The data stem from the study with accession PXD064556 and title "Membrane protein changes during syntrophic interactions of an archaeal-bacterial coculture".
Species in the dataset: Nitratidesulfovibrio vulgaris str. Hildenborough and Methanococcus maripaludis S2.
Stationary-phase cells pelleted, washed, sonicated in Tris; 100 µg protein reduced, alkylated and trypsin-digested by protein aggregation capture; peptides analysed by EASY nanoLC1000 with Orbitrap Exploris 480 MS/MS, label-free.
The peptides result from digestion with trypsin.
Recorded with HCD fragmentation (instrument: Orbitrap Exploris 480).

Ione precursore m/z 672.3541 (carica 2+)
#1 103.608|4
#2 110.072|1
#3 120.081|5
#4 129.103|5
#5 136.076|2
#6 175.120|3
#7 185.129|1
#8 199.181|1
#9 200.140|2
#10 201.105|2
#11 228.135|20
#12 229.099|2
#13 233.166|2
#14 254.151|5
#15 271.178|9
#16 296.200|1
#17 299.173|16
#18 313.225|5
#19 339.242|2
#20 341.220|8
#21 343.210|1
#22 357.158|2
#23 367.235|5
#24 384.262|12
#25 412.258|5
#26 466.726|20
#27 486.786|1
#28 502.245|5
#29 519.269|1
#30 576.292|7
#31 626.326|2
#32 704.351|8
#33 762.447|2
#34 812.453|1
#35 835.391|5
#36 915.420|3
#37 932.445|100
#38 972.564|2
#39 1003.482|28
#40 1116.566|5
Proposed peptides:
1) GGLLAPMQGGTWR	high
Mods: none
Elemental formula: C59H94N18O16S
Explained intensity: 77%
Cleavages seen: 8 of 12
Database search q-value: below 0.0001
Organism: Nitratidesulfovibrio vulgaris
Order not shown by the fragments: G1-L3, G10-W12
Fragment assignments:
m/z 175.120: y_1
m/z 185.129: internal LA
m/z 200.140: a_3
m/z 228.135: b_3
m/z 313.225: a_4
m/z 341.220: b_4
m/z 357.158: internal PMQ
m/z 384.262: a_5
m/z 412.258: b_5
m/z 466.726: y_8^2
m/z 502.245: y_9^2
m/z 519.269: y_4
m/z 576.292: y_5
m/z 704.351: y_6
m/z 835.391: y_7
m/z 915.420: y_8-NH3
m/z 932.445: y_8
m/z 1003.482: y_9
m/z 1116.566: y_10